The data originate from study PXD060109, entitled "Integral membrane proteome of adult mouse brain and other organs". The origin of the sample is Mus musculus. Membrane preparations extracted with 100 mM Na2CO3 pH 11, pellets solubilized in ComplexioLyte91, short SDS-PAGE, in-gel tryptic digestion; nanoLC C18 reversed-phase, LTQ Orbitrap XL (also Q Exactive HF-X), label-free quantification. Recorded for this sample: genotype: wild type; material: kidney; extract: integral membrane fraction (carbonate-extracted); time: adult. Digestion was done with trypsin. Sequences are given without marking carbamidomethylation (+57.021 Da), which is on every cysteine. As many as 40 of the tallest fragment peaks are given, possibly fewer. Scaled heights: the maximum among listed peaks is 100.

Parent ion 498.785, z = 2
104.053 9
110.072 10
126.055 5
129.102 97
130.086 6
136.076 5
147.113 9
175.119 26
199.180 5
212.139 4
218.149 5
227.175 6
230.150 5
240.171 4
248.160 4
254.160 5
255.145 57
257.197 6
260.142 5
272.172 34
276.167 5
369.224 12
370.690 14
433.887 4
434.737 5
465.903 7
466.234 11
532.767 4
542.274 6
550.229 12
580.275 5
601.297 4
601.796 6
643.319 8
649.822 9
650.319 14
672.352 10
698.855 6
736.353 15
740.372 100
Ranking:
1. KKPTYGFR, probability 0.99
Modifications: none
Theoretical neutral mass: 995.5553 Da
Share of listed intensity explained: 31%
Bonds covered: 5 of 7
Protein match: Glucose-6-phosphatase catalytic subunit 1 (G6pc1, P35576)
Measured neutral mass: 995.555 Da
Fragment matches: 136.076 -> Imm-Y, 175.119 -> y1, 240.171 -> b2-NH3, 257.197 -> b2, 370.690 -> y6(2+), 434.737 -> y7(2+), 542.274 -> y4, 643.319 -> y5, 740.372 -> y6